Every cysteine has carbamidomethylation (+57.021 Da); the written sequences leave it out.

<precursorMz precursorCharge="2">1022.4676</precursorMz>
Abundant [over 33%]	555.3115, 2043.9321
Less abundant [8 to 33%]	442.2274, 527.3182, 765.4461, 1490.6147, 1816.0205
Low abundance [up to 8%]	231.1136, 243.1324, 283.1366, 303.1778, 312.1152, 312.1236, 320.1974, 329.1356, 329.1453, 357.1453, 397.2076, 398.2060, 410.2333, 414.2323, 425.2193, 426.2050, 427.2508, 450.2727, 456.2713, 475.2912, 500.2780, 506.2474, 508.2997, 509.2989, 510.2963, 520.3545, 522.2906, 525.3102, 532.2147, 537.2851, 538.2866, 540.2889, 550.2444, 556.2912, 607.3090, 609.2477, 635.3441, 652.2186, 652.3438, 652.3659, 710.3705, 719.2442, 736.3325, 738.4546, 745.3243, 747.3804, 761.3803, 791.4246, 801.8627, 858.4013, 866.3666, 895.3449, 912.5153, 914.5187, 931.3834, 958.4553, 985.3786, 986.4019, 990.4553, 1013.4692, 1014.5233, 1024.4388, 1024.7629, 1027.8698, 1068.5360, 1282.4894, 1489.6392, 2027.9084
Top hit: QAELLPIFM[Oxidation]GM[Oxidation]MTDMQR (about even, 45%); QAELLPIFM[Oxidation]GMM[Oxidation]TDMQR (less likely, 35%); QAELLPIFM[Oxidation]GMMTDM[Oxidation]QR (less likely, 15%)
Localization is not certain.
From protein: Mucin-associated surface protein (MASP) (Amuc_0866, B2UQG4)
Neutral mass: 2042.921 Da
Marked peaks under the best match:
ion	m/z
y2	303.1778
y8	985.3786
y12	1489.6392
y12^2	745.3243
y13^2	801.8627
y14^2	858.4013
y16^2	958.4553
b3	329.1453
b4	442.2274
b5	555.3115
b6	652.3659
b7	765.4461
b8	912.5153
y4-NH3	532.2147
b3-NH3	312.1152
b5-NH3	538.2866
b6-NH3	635.3441
a4	414.2323
a5	527.3182
precursor-H2O^2	1013.4692
precursor	2043.9321

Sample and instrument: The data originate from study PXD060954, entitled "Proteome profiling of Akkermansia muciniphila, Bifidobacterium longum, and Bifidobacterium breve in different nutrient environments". Taxon: Akkermansia muciniphila ATCC BAA-835. The sample: strain: ATCC BAA-835; treatment: monoculture; medium: BHI base medium; material: cell pellet; time: 24 h. Enzyme used for proteolysis: trypsin. The measurements were made on timsTOF Pro.